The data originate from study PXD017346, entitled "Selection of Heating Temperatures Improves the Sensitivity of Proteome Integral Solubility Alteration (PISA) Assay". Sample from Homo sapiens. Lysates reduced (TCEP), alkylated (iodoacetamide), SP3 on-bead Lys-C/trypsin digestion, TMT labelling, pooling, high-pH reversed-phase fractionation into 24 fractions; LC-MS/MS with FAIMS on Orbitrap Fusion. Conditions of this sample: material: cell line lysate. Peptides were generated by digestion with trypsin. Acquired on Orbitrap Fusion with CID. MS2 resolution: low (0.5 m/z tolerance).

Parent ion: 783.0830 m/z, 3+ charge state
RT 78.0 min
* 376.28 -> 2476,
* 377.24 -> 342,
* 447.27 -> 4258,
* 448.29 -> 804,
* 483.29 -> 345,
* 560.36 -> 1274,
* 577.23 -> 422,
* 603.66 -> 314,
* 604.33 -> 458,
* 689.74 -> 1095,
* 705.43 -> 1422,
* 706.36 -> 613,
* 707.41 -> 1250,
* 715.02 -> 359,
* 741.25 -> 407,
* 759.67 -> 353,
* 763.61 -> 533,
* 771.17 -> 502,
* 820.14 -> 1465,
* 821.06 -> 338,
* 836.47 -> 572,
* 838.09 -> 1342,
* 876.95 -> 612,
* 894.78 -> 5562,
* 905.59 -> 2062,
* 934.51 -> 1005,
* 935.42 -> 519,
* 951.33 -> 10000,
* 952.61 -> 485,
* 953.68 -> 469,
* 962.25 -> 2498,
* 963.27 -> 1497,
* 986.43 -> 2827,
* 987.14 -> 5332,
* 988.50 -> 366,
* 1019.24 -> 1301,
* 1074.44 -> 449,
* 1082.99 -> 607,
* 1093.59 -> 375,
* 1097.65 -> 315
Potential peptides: {"(+229.16)-YWELIYEDSMDLIAK(+229.16)": "confident"}
Monoisotopic mass: 2346.2223 Da
Bond coverage: 7 of 14
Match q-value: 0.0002
Species: Homo sapiens
Residues whose order the peaks leave open: Y1-I5, E7-S9, M10-D11
Peak labels:
376.28 → y1
377.24 → y1 isotope
447.27 → y2
448.29 → y2 isotope
560.36 → y3
707.41 → y10^2
715.02 → b9^2
838.09 → b11^2
894.78 → b12^2
934.51 → b5
935.42 → b5 isotope
951.33 → b13^2
986.43 → b14^2
1097.65 → b6